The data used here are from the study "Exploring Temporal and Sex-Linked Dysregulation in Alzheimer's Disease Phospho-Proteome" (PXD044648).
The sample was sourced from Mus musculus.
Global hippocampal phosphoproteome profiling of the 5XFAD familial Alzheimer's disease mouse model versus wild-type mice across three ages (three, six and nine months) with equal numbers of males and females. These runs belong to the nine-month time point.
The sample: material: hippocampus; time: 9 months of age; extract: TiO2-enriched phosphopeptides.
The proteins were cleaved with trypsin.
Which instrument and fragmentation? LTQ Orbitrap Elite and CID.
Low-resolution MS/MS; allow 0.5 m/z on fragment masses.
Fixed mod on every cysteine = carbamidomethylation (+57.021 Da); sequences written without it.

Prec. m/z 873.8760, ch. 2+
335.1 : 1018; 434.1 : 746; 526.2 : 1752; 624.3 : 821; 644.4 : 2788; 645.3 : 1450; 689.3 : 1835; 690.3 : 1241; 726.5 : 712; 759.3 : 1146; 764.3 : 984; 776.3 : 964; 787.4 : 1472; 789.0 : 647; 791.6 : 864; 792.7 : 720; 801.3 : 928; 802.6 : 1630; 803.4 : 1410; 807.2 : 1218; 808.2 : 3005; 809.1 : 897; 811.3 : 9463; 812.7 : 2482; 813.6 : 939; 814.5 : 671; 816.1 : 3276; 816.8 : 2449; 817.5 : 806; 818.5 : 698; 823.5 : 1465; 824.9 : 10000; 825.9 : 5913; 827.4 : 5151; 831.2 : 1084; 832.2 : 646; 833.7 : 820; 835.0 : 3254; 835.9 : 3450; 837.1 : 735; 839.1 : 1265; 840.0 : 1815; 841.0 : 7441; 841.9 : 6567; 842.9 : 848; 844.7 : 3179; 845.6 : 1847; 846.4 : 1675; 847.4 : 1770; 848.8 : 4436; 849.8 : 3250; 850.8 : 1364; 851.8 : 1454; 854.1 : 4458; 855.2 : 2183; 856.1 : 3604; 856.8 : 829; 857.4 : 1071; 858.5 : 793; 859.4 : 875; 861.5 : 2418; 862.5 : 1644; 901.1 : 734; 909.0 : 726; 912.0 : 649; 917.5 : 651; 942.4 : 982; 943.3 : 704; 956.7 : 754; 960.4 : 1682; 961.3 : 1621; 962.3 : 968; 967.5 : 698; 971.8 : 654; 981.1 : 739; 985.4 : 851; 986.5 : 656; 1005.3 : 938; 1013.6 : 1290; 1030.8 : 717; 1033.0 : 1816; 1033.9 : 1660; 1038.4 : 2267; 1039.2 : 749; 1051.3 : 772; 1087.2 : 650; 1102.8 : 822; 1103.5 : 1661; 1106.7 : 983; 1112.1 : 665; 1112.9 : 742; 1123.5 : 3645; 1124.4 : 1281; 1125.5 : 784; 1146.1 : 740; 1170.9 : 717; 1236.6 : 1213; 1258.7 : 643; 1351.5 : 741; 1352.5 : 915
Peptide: S(ph)EVDLYNSDPLVCR, probability 0.99
PTMs: phosphorylation on S1
Formula: C70H112N19O29PS
Calculated monoisotopic mass: 1745.7332 Da
Matched intensity: 21%
Bonds covered: 8 of 13
Organism: Mus musculus
Precursor neutral mass: 1745.737 Da
Identified fragments: 335.1 (y2); 434.1 (y3); 526.2 (b5-H3PO4); 624.3 (b5); 644.4 (y5); 645.3 (y5 M+1); 689.3 (b6-H3PO4); 759.3 (y6 or a6); 787.4 (b6); 824.9 (p-H3PO4++); 901.1 (b7); 942.4 (y8-H2O); 943.3 (y8-H2O M+1); 960.4 (y8); 1005.3 (b9-H3PO4); 1103.5 (b9); 1123.5 (y9); 1124.4 (y9 M+1); 1236.6 (y10); 1351.5 (y11)